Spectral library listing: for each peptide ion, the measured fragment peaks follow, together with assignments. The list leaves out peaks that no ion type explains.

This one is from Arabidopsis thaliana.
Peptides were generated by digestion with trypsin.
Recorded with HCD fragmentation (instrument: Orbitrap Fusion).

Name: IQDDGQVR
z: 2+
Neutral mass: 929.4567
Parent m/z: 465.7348
86.096 ... 1000 [L/I immonium]
689.321 ... 860 [y6]
459.269 ... 340 [y4]
574.295 ... 264 [y5]
400.190 ... 247 [y7-H2O(2+)]
800.351 ... 238 [y7-NH3]
175.119 ... 216 [y1]
817.382 ... 179 [y7]
242.150 ... 119 [b2]
225.124 ... 98 [b2-NH3]
274.191 ... 79 [y2]
$$$$
Confidence in the match: near certain